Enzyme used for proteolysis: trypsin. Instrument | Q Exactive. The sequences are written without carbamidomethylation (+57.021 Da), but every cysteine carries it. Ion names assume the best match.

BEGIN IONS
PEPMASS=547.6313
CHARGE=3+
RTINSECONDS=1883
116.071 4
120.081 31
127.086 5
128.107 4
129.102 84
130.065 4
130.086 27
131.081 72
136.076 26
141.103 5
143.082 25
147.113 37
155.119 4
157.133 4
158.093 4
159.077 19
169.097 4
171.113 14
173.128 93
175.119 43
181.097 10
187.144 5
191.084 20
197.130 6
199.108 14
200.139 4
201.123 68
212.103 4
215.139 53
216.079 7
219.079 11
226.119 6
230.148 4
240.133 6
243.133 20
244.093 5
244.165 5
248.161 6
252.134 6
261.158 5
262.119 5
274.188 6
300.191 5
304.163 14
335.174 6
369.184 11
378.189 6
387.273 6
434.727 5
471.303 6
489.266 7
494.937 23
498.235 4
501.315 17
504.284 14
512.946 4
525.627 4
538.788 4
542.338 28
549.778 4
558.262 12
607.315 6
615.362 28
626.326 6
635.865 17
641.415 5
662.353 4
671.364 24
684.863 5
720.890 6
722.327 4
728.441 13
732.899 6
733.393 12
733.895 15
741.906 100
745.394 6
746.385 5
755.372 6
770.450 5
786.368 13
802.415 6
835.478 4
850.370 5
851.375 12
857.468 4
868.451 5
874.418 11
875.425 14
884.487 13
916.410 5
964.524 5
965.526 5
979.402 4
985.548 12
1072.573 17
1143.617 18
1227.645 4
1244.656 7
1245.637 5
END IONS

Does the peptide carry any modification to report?
No, there is none to report.

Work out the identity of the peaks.
y1 = 175.119, y2 = 274.188, y3 = 387.273, y4 = 501.315, y5 = 615.362, y6 = 728.441, y10++ = 635.865, y12++ = 741.906, y12+++ = 494.937, b2 = 159.077, y1-NH3 = 158.093, y11-NH3++ = 684.863, y12-H2O++ = 732.899, y12-NH3++ = 733.393, a2 = 131.081, int. PDRE = 498.235, int. PDREK = 626.326, int. PDREKE = 755.372, y12-NH3++ isotope = 733.895

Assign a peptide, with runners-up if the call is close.
SAPDREKEINNLVR (99%)